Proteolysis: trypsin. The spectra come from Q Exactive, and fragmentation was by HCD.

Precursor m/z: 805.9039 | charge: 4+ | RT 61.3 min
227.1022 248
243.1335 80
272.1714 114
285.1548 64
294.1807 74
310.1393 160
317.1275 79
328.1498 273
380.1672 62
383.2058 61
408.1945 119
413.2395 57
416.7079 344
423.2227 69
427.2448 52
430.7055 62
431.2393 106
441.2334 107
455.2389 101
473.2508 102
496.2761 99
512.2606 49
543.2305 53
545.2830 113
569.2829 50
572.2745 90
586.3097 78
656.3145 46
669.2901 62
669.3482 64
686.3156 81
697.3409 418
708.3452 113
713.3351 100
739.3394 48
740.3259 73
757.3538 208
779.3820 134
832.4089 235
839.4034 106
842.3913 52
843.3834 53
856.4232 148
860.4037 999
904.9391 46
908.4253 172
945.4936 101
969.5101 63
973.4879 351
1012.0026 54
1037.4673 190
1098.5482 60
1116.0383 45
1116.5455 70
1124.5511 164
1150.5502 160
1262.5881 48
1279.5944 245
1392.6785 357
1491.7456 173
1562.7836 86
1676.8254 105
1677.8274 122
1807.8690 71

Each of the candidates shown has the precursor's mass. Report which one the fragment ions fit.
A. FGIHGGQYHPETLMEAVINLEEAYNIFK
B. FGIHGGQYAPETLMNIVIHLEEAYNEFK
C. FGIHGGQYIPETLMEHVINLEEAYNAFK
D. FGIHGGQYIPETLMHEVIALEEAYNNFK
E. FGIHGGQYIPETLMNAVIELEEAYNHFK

Option: E; peptide: FGIHGGQYIPETLMNAVIELEEAYNHFK. Matched b and y ion counts: 7 for A, 11 for B, 13 for C, 13 for D and 22 for E.

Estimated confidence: 99%
Fragment ions: internal-PE 227.10, internal-IE 243.13, internal-NAV 285.15, y2 294.18, internal-PET-H2O 310.14, internal-MNA 317.13, internal-PET 328.15, internal-HGGQ 380.17, internal-AVIE 413.24, a4 427.24, b8^2 430.71, y3 431.24, internal-IPET 441.23, b4 455.24, b5 512.26, y4 545.28, b6 569.28, internal-PETLM 572.27, a7 669.35, internal-PETLMN 686.32, b7 697.34, y5 708.35, y6 779.38, a8 832.41, b8-H2O 842.39, b8-NH3 843.38, b16-H2O^2 856.42, b8 860.40, y7 908.43, a9 945.49, b9 973.49, y8 1037.47, y19-NH3^2 1116.04, y19-NH3^2 13C 1116.55, y19^2 1124.55, y9 1150.55, y10 1279.59, y11 1392.68, y12 1491.75, y13 1562.78, y14 1676.83, y14 13C 1677.83, y15 1807.87